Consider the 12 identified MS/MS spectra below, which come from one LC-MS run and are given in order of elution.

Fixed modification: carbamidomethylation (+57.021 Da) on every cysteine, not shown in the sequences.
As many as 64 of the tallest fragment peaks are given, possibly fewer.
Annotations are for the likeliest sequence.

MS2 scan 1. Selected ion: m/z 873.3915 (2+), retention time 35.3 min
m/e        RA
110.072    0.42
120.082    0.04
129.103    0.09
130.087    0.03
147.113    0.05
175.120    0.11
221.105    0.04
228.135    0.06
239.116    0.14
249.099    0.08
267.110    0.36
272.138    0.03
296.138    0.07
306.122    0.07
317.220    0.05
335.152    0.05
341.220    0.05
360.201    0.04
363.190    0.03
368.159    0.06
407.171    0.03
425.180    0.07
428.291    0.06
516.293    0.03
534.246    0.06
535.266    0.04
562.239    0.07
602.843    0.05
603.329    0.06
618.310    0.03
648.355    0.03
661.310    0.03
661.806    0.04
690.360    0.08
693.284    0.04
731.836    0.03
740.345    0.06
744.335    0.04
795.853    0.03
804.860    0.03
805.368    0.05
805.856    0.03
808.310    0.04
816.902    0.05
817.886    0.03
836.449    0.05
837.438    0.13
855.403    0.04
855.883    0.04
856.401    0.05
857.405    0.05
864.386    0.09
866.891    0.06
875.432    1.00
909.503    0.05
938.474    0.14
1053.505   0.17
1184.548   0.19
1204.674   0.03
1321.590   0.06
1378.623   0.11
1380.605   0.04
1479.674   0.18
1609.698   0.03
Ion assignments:
110.072  Imm-H
267.110  b2
1184.548  y11
1479.674  y14
1053.505  y10
938.474  y9
239.116  a2
837.438  y8
175.120  y1
1378.623  y13
864.386  prec-18^2
249.099  b2-18
690.360  y7
296.138  internal-TGH
425.180  b4
562.239  b5
228.135  internal-GVA
740.345  y14^2
1321.590  y12
534.246  a5
368.159  b3
603.329  y6
805.368  y15^2 M+1
808.310  b7
661.806  y12^2 M+1
693.284  b6
360.201  y3
120.082  Imm-F
795.853  y15-18^2
407.171  b4-18
516.293  y5
661.310  y12^2
804.860  y15^2
731.836  y14-17^2
272.138  y2-17
Sequence: HETGHMDTFSSGVANR (confidence 0.99)
Formula: C71H108N24O26S
Protein match: Glutamine synthetase (GLN1, A0A1D8PSY1)
Organism: Candida albicans
Neutral mass: 1744.768 Da
Order taken from the database: G12-V13, A14-N15

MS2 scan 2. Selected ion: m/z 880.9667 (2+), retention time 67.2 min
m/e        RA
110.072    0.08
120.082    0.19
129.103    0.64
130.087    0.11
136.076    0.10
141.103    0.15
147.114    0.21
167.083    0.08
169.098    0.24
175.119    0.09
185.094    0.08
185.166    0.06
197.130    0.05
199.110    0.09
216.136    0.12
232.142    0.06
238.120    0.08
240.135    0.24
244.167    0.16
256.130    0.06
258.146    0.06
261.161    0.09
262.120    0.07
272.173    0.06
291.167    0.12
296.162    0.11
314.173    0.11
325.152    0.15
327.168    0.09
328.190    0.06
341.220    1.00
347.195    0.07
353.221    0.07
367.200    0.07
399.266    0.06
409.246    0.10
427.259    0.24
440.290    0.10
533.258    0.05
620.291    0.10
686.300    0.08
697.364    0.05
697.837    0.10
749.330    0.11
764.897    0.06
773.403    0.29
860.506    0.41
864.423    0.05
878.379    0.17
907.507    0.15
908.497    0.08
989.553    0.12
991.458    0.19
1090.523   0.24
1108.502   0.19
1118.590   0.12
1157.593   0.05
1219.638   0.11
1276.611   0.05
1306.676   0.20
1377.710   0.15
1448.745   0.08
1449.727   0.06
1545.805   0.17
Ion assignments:
860.506  y8
773.403  y15^2
240.135  internal-PAA
1306.676  y12
120.082  Imm-F
1545.805  y15
1377.710  y13
1118.590  y10
989.553  y9
216.136  b2
1219.638  y11
296.162  b3-17
199.110  b2-17
175.119  y1
327.168  internal-PAAS
1448.745  y14
367.200  b4-17
232.142  y2
764.897  y15-17^2
Sequence: SKPAASTEEPATLFVGR (confidence 0.99)
Formula: C77H125N21O26
Protein match: RRM domain-containing protein (CAALFM_C100160CA, Q5AB84)
Organism: Candida albicans
Neutral mass: 1759.919 Da
Order taken from the database: S1-K2, P10-V15

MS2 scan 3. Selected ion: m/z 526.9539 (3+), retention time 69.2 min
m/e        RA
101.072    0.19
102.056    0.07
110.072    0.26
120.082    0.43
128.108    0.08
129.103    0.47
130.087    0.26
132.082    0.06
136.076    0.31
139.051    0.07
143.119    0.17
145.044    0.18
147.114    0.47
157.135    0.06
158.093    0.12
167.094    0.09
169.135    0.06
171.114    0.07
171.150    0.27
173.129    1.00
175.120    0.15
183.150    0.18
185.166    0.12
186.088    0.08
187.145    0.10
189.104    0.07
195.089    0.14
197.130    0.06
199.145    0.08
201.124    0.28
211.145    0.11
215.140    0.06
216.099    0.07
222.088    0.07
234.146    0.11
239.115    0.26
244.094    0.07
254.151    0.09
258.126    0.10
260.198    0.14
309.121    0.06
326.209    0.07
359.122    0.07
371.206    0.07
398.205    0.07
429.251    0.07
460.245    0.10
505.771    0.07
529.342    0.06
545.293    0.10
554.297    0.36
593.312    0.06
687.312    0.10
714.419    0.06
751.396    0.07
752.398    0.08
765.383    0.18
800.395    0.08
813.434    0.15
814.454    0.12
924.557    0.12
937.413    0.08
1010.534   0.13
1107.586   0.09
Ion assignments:
173.129  a2
147.114  y1
129.103  y1-18
554.297  y10^2
201.124  b2
130.087  y1-17
110.072  Imm-H
1010.534  y9
234.146  y2
545.293  y10-18^2
687.312  y6
1107.586  y10
254.151  b3-18
800.395  y7
505.771  y9^2
371.206  y3
Sequence: TVASLPPIINSDHSK (confidence 0.90)
Formula: C69H115N19O23
Neutral mass: 1577.840 Da
Order taken from the database: T1-V2, A3-L5, P7-I8, N10-D12

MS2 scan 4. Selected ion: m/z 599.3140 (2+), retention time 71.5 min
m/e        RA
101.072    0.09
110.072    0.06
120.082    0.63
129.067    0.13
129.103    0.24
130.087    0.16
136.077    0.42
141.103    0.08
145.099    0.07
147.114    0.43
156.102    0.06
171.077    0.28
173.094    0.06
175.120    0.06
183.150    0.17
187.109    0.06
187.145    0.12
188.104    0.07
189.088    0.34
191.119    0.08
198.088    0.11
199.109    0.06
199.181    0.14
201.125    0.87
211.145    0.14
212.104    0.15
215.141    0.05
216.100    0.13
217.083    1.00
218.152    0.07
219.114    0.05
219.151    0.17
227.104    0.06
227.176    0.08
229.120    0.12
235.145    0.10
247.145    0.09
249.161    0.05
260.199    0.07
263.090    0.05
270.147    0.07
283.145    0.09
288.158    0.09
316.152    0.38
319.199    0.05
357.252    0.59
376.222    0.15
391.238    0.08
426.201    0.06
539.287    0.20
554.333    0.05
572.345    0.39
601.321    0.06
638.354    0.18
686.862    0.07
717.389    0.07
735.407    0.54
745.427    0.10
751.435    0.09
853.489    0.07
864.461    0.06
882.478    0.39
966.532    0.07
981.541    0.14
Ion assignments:
217.083  b2
120.082  Imm-F
357.252  y3
735.407  y7
147.114  y1
136.077  Imm-Y
882.478  y8
572.345  y6
316.152  b3
189.088  a2
129.103  y1-18
183.150  internal-PI-28
219.151  internal-VF-28
130.087  y1-17
981.541  y9
211.145  internal-PI
216.100  internal-GGT
198.088  internal-GGT-18
247.145  internal-VF
288.158  a3
260.199  y2
199.109  internal-TP
864.461  y8-18
554.333  y6-18
249.161  y5-18^2
Sequence: TDVFYGGTPIK (confidence 0.99)
Formula: C56H84N12O17
Protein match: ATP-dependent RNA helicase SUB2 (SUB2, A0A1D8PKZ3)
Organism: Candida albicans
Neutral mass: 1196.613 Da
Order taken from the database: T1-D2, G6-T8

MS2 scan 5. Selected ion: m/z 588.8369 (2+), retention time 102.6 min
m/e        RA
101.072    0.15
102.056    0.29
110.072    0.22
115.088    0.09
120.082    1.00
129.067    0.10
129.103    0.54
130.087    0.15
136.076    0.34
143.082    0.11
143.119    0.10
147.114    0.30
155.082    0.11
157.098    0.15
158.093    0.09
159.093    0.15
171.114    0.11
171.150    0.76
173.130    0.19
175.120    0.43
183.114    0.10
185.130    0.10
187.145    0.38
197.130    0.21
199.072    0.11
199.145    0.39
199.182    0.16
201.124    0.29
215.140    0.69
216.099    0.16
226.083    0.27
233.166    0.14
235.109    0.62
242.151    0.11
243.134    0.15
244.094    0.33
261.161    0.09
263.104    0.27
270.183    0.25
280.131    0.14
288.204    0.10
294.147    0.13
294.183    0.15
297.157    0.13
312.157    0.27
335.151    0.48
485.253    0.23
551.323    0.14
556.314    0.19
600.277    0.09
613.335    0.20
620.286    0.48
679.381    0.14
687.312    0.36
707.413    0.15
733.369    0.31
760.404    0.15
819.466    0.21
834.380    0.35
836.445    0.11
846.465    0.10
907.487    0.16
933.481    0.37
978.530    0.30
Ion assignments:
120.082  Imm-F
171.150  a2
129.103  y1-18
199.145  b2
147.114  y1
978.530  y10
102.056  Imm-E
270.183  b3
907.487  y9
707.413  y7
130.087  y1-17
294.183  y2
551.323  y5
242.151  internal-VAA
Sequence: VVAAEGVGSLFK (confidence 0.99)
Formula: C54H89N13O16
Protein match: ADP/ATP translocase (PET9, Q5A516)
Organism: Candida albicans
Neutral mass: 1175.659 Da
Order taken from the database: A4-E5, G6-V7, G8-L10

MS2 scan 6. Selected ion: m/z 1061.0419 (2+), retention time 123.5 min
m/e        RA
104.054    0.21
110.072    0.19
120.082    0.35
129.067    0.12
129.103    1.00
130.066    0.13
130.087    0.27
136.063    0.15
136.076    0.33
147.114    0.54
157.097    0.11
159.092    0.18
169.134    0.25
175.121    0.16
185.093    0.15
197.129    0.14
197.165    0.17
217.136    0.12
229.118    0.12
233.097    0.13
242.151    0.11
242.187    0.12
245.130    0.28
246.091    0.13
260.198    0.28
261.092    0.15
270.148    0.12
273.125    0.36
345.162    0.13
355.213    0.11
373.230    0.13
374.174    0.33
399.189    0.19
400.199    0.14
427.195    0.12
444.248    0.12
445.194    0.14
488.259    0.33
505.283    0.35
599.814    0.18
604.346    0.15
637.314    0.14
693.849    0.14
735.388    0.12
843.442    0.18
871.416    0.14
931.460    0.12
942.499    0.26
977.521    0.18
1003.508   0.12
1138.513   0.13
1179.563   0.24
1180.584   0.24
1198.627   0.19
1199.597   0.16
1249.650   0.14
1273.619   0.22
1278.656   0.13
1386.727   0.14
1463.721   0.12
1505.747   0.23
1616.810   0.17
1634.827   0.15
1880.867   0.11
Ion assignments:
129.103  y1-18
147.114  y1
505.283  y4
488.259  b4
374.174  internal-EIM
260.198  y2
130.087  y1-17
942.499  b9
1179.563  y10
1505.747  y14
1273.619  b12
104.054  Imm-M
977.521  y8
843.442  b8
1616.810  b15
604.346  y5
693.849  b13^2
445.194  internal-SDEI
1386.727  b13
637.314  b12^2
373.230  b3
1278.656  y11
345.162  internal-MVN
735.388  y6
242.187  b2
931.460  b17^2
355.213  b3-18
Sequence: KIMDQGGLVSDEIMVNMIK (confidence 0.99)
Formula: C90H157N23O29S3
Protein match: Adenylate kinase (ADK1, Q5A4Q1)
Organism: Candida albicans
Neutral mass: 2120.069 Da
Order taken from the database: K1-I2, G6-L8, S10-D11, N16-M17

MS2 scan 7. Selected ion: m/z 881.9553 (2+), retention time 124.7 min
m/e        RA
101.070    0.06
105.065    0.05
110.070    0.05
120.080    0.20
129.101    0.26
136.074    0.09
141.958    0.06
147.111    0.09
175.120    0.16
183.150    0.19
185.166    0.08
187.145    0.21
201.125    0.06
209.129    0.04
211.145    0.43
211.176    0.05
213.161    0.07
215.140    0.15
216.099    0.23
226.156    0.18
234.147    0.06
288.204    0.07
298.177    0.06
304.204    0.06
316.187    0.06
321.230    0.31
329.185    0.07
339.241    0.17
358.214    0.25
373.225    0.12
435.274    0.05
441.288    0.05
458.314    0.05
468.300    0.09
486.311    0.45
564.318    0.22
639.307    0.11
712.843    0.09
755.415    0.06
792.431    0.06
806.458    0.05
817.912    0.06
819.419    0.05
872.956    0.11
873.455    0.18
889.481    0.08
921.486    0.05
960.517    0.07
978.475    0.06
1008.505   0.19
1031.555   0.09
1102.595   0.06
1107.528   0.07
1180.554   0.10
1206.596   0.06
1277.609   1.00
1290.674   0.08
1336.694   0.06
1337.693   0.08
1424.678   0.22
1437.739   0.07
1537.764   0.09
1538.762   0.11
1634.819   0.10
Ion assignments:
1277.609  y11
486.311  b4
211.145  internal-PL
321.230  b3-18
358.214  internal-PLF
1424.678  y12
564.318  y4
120.080  Imm-F
1008.505  y8
183.150  internal-PL-28
226.156  b2
873.455  prec-18^2 M+1
339.241  b3
175.120  y1
639.307  y11^2
872.956  prec-18^2
1538.762  y13 M+1
1634.819  y14
1180.554  y10
1537.764  y13
712.843  y12^2
468.300  b4-18
817.912  y14^2
792.431  y6
755.415  b7
435.274  y3
458.314  a4
209.129  b2-17
Sequence: KPLFPGDSEIDEIFR (confidence 0.99)
Formula: C81H123N19O25
Protein match: Cyclin-dependent kinase 1 (CDC28, P43063)
Organism: Candida albicans
Neutral mass: 1761.896 Da
Order taken from the database: G6-D7, S8-E9, I10-D11, I13-F14

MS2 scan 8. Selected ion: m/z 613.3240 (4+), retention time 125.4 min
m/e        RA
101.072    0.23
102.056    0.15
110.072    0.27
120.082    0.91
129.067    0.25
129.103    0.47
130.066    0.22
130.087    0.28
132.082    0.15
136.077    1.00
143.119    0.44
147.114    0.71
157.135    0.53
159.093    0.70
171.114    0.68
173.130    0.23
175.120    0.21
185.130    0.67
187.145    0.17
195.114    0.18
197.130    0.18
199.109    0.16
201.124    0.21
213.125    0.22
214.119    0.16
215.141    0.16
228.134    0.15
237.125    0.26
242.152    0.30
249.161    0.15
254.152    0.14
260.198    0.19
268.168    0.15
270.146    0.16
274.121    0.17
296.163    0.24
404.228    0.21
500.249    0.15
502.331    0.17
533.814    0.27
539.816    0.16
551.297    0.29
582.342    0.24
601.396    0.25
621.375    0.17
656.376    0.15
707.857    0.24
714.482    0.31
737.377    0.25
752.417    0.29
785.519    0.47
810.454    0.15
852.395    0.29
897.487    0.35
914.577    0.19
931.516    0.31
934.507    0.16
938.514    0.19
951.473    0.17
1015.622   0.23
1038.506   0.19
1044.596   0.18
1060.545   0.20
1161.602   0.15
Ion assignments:
136.077  Imm-Y
120.082  Imm-F
147.114  y1
171.114  a2
129.103  y1-18
897.487  y9
242.152  internal-LGA
130.087  y1-17
110.072  Imm-H
582.342  y6
101.072  Imm-Q
1060.545  y10
199.109  b2
810.454  y8
1161.602  y11
268.168  internal-PIG
Sequence: TPIGSFQGTLSSLTYSDLGAHAVK (confidence 0.90)
Formula: C109H172N28O36
Protein match: Acetyl-CoA acetyltransferase (ERG10, A0A1D8PH52)
Organism: Candida albicans
Neutral mass: 2449.267 Da
Order taken from the database: T1-P2, I3-L13, D17-L18, G19-V23
Looks chimeric with: WSVDWFATGR (2+, m/z 612.80): y1 175.120, b2 274.121, y4 404.228, y5 551.297, y6 737.377, y8 951.473, y9 1038.506

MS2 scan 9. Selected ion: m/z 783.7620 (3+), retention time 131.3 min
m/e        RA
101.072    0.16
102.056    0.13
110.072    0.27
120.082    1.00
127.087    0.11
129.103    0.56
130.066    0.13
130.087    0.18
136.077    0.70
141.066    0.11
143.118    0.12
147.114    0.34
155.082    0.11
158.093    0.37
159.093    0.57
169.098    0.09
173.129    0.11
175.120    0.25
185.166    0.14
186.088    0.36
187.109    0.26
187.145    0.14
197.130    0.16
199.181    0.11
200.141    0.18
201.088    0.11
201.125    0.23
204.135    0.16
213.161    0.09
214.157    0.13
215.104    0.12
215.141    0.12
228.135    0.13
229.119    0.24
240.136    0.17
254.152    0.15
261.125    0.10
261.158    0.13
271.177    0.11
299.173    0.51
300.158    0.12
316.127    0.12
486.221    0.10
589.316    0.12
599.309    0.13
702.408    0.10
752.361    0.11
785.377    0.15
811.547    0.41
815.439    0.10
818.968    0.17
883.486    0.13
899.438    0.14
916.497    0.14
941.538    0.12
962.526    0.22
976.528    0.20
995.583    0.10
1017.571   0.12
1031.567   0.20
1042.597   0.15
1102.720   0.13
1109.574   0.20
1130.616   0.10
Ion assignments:
136.077  Imm-Y
159.093  Imm-W
299.173  b3
811.547  y7
158.093  a2
186.088  b2
175.120  y1
976.528  y16^2
818.968  y14^2
1102.720  y9
883.486  y15^2
102.056  Imm-E
271.177  a3
Sequence: NALVWEYANGEYKPTLVLLR (confidence 0.90)
Formula: C110H169N27O30
Protein match: Actin-related protein 2/3 complex subunit (ARC40, A0A1D8PT60)
Organism: Candida albicans
Neutral mass: 2348.264 Da
Order taken from the database: N1-A2, Y7-E11, Y12-K13, P14-L19

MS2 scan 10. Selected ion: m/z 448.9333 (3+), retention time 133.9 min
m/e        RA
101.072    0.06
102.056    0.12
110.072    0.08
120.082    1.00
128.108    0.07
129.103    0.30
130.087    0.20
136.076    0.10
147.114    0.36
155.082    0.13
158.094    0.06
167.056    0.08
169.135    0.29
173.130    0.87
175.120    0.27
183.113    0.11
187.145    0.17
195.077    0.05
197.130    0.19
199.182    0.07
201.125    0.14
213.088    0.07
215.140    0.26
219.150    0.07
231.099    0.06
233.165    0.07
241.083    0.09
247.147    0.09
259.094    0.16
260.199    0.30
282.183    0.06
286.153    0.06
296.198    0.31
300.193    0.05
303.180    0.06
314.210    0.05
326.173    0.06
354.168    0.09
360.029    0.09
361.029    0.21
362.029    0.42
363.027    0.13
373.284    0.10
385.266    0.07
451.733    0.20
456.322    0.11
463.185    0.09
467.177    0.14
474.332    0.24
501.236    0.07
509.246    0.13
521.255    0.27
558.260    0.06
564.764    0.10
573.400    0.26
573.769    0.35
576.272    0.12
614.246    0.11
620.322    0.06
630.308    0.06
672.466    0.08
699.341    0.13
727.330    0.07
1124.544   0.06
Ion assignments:
120.082  Imm-F
147.114  y1
296.198  internal-PVV
129.103  y1-18
260.199  y2
573.400  y5
474.332  y4
130.087  y1-17
187.145  y3^2
259.094  b2
102.056  a1
576.272  b5
456.322  y4-18
373.284  y3
241.083  b2-18
354.168  b3-18
672.466  y6
385.266  y7^2
501.236  b4-18
231.099  a2
558.260  b5-18
282.183  internal-VVT-18
314.210  internal-VTL
300.193  internal-VVT
Sequence: EEIFGPVVTLIK (confidence 0.99)
Formula: C64H105N13O18
Protein match: Aldehyde dehydrogenase (NAD(P)(+)) (ALD5, A0A1D8PGT5)
Organism: Candida albicans
Neutral mass: 1343.778 Da
Order taken from the database: I3-G5

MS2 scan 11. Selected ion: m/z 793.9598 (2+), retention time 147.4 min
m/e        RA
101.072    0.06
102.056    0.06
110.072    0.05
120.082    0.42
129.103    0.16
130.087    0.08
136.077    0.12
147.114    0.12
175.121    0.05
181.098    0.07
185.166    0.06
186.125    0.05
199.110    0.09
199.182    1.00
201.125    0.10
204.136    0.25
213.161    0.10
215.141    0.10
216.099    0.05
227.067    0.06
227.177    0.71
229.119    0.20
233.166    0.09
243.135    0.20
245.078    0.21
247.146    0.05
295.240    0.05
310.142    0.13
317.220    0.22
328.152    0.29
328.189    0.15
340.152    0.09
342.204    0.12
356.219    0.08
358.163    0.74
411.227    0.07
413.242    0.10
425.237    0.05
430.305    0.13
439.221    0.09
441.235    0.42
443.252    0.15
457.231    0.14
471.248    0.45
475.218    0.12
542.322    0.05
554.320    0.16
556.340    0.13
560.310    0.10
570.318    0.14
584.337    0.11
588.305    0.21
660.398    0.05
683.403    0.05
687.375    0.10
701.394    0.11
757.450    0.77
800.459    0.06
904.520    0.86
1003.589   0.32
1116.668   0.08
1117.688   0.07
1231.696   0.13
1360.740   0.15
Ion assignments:
199.182  a2
904.520  y8
757.450  y7
358.163  internal-LED
227.177  b2
471.248  b4
441.235  internal-PTEI
120.082  Imm-F
1003.589  y9
328.152  internal-PTE
204.136  y2
317.220  y3
245.078  internal-ED
229.119  internal-DL
243.135  internal-LE
554.320  internal-PTEII
129.103  y1-18
328.189  internal-DLV
443.252  a4
1360.740  y12
457.231  internal-EDLV
1231.696  y11
310.142  internal-PTE-18
556.340  a5
430.305  y4
475.218  internal-FPTE
147.114  y1
584.337  b5
213.161  internal-LV
215.141  internal-LE-28
201.125  internal-DL-28
413.242  internal-EIIG
340.152  internal-LED-18
199.110  internal-PT
1116.668  y10
356.219  b3
130.087  y1-17
181.098  internal-PT-18
227.067  internal-ED-18
102.056  Imm-E
185.166  internal-LV-28
247.146  internal-VF
660.398  y6
683.403  b6
542.322  y5-17
186.125  y2-18
Sequence: ILEDLVFPTEIIGK (confidence 0.99)
Formula: C75H123N15O22
Protein match: Small ribosomal subunit protein eS7 (RPS7A, Q5AJ93)
Organism: Candida albicans
Neutral mass: 1585.905 Da
Order taken from the database: T9-E10

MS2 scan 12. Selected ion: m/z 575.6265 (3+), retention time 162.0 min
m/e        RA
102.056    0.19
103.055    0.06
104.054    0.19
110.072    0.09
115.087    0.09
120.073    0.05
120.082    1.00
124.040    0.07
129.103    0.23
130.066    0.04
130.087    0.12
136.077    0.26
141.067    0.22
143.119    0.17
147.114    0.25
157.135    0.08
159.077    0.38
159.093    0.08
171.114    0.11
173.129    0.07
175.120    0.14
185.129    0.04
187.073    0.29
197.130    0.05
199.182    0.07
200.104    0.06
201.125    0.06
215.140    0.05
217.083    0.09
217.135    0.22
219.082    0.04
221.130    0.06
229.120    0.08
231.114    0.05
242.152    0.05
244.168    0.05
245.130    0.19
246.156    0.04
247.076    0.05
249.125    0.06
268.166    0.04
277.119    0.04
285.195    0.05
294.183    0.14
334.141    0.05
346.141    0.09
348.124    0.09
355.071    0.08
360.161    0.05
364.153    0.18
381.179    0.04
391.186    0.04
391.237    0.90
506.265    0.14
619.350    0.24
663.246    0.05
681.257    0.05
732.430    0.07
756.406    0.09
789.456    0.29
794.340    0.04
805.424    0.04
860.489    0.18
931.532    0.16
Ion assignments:
120.082  Imm-F
391.237  y3
159.077  a2
789.456  y7
187.073  b2
147.114  y1
619.350  y5
129.103  y1-18
217.135  internal-PF-28
102.056  Imm-E
104.054  Imm-M
245.130  internal-PF
364.153  internal-FTD
860.489  y8
143.119  internal-GI-28
931.532  y9
294.183  y2
506.265  y4
130.087  y1-17
171.114  internal-GI
348.124  internal-TDM
346.141  internal-FTD-18
217.083  internal-TD
229.120  internal-ID
157.135  internal-IA-28
732.430  y6
201.125  internal-ID-28
221.130  internal-FT-28
249.125  internal-FT
200.104  internal-AAG
231.114  internal-FT-18
334.141  b3
360.161  internal-DMI
663.246  b6-18
247.076  internal-DM
242.152  internal-AGI
681.257  b6
794.340  b7
219.082  internal-DM-28
277.119  internal-EF
185.129  internal-IA
Sequence: GEFTDMIAAGIIDPFK (confidence 0.99)
Formula: C79H121N17O24S
Protein match: Heat shock protein 60, mitochondrial (HSP60, O74261)
Organism: Candida albicans
Neutral mass: 1723.858 Da
Order taken from the database: G1-E2, T4-M6

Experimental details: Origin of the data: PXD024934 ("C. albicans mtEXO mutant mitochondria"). The biological material was derived from Candida albicans. enzyme=trypsin. MS instrument: LTQ Orbitrap Elite | fragmentation: HCD.